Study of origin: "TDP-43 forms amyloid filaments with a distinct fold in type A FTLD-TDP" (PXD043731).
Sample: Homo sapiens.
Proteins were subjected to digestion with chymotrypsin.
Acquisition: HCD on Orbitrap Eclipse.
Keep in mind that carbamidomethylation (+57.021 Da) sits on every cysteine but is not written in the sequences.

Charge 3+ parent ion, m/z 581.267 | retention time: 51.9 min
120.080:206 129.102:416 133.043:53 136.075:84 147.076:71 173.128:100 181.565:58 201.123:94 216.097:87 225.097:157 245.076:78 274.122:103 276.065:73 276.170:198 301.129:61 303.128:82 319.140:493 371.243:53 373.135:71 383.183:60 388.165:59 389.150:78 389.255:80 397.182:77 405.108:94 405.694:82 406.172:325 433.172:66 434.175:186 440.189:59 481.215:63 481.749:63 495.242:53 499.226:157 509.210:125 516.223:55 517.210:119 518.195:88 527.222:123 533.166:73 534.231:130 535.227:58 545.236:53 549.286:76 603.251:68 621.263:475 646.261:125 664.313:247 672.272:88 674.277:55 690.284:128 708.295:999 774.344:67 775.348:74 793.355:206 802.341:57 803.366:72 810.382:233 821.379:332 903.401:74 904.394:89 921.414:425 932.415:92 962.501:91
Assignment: FKLCDEQLSSQSHY
P(correct): 0.99
Close rivals: n/a
PTMs: only the fixed ones
Calculated monoisotopic mass: 1740.7777 Da
Backbone bonds with an ion: 11 of 13
Neutral mass: 1740.779 Da
Peak labels: 319.140 = y2 | 406.172 = y3 | 534.231 = y4 | 621.263 = y5 | 708.295 = y6 | 821.379 = y7 | 276.170 = b2 | 389.255 = b3 | 549.286 = b4 | 664.313 = b5 | 793.355 = b6 | 397.182 = b6^2 | 921.414 = b7 | 301.129 = y2-18 | 388.165 = y3-18 | 516.223 = y4-18 | 603.251 = y5-18 | 690.284 = y6-18 | 803.366 = y7-18 | 932.415 = y8-17 | 371.243 = b3-18 | 775.348 = b6-18 | 903.401 = b7-18 | 904.394 = b7-17 | 173.128 = int LS-28 | 201.123 = int LS | 216.097 = int SQ | 225.097 = int SH | 245.076 = int DE | 274.122 = int LC | 276.065 = int CD | 303.128 = int SSQ | 373.135 = int DEQ | 389.150 = int LCD | 405.108 = int CDE | 440.189 = int SQSH | 518.195 = int LCDE | 533.166 = int CDEQ | 120.080 = imm F | 133.043 = imm C(cam) | 136.075 = imm Y